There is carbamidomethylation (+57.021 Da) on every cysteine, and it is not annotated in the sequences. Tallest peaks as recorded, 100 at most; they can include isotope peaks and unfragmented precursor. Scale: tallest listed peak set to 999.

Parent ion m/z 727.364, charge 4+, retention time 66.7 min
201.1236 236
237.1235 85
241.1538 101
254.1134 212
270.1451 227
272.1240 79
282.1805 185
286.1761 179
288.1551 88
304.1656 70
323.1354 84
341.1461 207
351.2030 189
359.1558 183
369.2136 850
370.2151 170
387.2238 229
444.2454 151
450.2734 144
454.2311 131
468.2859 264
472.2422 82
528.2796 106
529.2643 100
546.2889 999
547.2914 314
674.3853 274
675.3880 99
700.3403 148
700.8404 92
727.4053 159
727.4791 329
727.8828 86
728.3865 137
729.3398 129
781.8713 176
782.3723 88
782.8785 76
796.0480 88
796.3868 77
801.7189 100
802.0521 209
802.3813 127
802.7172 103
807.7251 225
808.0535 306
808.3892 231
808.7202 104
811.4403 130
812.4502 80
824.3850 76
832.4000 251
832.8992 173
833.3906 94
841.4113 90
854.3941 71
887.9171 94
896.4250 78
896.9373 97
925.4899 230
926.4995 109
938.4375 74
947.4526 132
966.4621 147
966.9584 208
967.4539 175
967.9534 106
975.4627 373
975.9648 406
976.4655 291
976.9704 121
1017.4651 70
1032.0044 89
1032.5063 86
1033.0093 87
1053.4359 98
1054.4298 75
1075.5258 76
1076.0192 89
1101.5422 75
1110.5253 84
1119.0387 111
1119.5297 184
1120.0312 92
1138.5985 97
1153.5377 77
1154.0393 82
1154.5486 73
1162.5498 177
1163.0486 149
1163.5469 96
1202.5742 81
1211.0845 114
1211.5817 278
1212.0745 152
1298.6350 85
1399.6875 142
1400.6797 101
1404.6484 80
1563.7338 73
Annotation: y5 (546.2889), y6 +K (674.3853), y7 +H (811.4403), y8 +N (925.4899), y10 +NV (1138.5985), y11 +C (1298.6350), y12 +T (1399.6875), y12(2+) (700.3403), y13(2+) +Y (781.8713), y14(2+) +T (832.4000), y15(2+) +Q (896.4250), y17(2+) +GT (975.4627), y18(2+) +L (1032.0044), y19(2+) +S (1075.5258), y20(2+) +S (1119.0387), y21(2+) +S (1162.5498), y22(2+) +P (1211.0845), y22(3+) (807.7251), b3 +SVV (286.1761), b4 +T (387.2238), y5-H2O (528.2796), y5-NH3 (529.2643), y15-NH3(2+) (887.9171), y16-NH3(2+) (938.4375), y17-H2O(2+) (966.4621), y17-NH3(2+) (966.9584), y20-NH3(2+) (1110.5253), y21-H2O(2+) (1153.5377), y22-NH3(2+) (1202.5742), b4-H2O (369.2136), b5-H2O (468.2859), internal-VT (201.1236), internal-PSS-H2O (254.1134), internal-SSL-H2O (270.1451), internal-PSS (272.1240), internal-SSL (288.1551), internal-PSSS (359.1558), internal-PSSSL (472.2422), b4-H2O M+1 (370.2151), y5 M+1 (547.2914), y6 M+1 (675.3880), y12(2+) M+1 (700.8404), y13(2+) M+1 (782.3723), y13(2+) M+2 (782.8785), y22(3+) M+1 (808.0535), y22(3+) M+2 (808.3892), y22(3+) M+3 (808.7202), y7 M+1 (812.4502), y14(2+) M+1 (832.8992), y8 M+1 (926.4995), y17-NH3(2+) M+1 (967.4539), y17-NH3(2+) M+2 (967.9534), y17(2+) M+1 (975.9648), y17(2+) M+2 (976.4655), y17(2+) M+3 (976.9704), y18(2+) M+1 (1032.5063), y18(2+) M+2 (1033.0093), y19(2+) M+1 (1076.0192), y21-H2O(2+) M+1 (1154.0393), y21-H2O(2+) M+2 (1154.5486), y21(2+) M+1 (1163.0486), y21(2+) M+2 (1163.5469), y22(2+) M+1 (1211.5817), y22(2+) M+2 (1212.0745), y12 M+1 (1400.6797)
Leading candidate: SVVTVPSSSLGTQTYTCNVNHKPSNTK - 99%
Formula: C122H200N36O44S
Intensity explained: 73%
Bonds covered: 18 of 26
Protein: Immunoglobulin heavy constant gamma 3 (IGHG3, P01860)
Residues: 67-93
Neutral mass: 2905.427 Da
Order not shown by the fragments: S1-V3, G11-T12, N18-V19, P23-K27

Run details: The sample originates from Homo sapiens. Experimental condition: material: colon mucosa biopsy (sigmoid); clinical group: ulcerative colitis (non-inflamed tissue); method: nanoLC C18, Q Exactive Plus, positive DDA, label-free. The technique used to fragment the peptides was HCD.